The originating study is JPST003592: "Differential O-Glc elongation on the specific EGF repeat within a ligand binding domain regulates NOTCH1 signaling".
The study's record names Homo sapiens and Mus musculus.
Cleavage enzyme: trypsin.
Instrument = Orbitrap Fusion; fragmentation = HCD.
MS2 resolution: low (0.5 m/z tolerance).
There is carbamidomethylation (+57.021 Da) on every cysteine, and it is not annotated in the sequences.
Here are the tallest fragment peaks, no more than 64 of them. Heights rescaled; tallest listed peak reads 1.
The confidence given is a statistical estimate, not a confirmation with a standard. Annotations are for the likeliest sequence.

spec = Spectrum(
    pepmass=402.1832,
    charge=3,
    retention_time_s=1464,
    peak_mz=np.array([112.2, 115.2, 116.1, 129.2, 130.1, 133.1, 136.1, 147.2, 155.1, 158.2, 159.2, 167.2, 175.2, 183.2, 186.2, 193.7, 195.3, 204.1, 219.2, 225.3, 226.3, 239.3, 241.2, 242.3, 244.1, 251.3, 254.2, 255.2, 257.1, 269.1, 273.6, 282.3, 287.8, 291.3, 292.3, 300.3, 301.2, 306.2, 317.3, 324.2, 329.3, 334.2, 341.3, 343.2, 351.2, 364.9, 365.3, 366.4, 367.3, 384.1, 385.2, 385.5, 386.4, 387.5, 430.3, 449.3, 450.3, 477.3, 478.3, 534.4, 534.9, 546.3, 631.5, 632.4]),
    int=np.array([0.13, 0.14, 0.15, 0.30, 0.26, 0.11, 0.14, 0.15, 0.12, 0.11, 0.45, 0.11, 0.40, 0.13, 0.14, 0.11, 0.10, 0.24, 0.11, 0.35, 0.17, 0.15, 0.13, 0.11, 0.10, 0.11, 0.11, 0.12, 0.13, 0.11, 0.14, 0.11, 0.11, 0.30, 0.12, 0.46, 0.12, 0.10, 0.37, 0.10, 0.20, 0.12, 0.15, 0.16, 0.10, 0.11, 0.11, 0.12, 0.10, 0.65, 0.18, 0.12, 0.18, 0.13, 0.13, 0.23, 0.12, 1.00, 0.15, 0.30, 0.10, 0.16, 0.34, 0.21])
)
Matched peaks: y_1 +K 147.2; y_3 +SG 291.3; y_5 +GW 534.4; y_6 +P 631.5; b_2 +CR 317.3; b_4++ +CP 287.8; y_2-H2O 186.2; a_1 133.1; b_3++ or y_4++ 239.3; y_7++ or b_6++ 364.9; b_3 or y_4 477.3; imm W 159.2
Possible identities:
- CRCPPGWSGK (very high)
Molecular formula: C50H77N17O14S2; Theoretical neutral mass: 1203.5277 Da; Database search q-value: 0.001; Residues whose order the peaks leave open: C1-R2, C3-P4, G6-W7, S8-G9